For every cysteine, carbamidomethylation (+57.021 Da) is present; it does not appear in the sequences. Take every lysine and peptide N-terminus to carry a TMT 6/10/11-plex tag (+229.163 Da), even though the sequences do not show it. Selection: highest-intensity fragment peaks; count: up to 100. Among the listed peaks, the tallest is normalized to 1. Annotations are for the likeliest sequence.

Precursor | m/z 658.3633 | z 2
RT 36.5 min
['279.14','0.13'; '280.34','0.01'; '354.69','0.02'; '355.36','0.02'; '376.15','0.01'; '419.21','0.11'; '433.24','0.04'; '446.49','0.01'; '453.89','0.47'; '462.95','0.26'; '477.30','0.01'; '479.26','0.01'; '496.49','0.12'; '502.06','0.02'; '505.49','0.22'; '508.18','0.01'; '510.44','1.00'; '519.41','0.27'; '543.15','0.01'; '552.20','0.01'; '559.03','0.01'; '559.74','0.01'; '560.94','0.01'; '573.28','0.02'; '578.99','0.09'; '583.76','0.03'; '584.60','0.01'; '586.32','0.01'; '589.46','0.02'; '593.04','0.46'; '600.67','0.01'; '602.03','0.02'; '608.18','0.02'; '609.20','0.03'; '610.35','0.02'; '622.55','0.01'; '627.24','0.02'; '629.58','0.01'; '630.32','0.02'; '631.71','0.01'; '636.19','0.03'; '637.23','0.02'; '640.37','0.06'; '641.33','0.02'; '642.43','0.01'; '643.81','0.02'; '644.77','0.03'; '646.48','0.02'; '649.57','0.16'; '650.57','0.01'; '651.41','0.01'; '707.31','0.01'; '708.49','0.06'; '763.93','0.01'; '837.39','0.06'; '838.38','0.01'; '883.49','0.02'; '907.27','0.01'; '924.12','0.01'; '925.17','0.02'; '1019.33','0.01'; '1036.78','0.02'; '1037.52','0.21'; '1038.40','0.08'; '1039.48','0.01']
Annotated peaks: y2 279.14, b4^2+ 354.69, b5^2+ 419.21, b6-H2O^2+ 453.89, b6^2+ 462.95, b7-H2O^2+ 510.44, b7^2+ 519.41, b8^2+ 593.04, b3 609.20, prec-H2O^2+ 649.57, b4 708.49, b5 837.39, b5 M+1 838.38, b7 1037.52, b7 M+1 1038.40
Sequences that fit: {"HNQVESIFL": 0.98}
Chemical formula: C57[13C]4H95N14[15N]O17
Share of listed intensity explained: 73%
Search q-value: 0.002

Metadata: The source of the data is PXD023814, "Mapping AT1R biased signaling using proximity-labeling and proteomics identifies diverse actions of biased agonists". The sample under study is from Homo sapiens. Sample conditions: material: cells (streptavidin-enriched proximity-labeled proteins); genotype: doxycycline-inducible AT1R-APEX overexpression; extract: biotin-streptavidin enrichment; method: TMT multiplexed labeling, Orbitrap. Digestion was done with trypsin. Precursors were fragmented using CID. Fragments were measured at unit resolution, so match them within 0.5 m/z.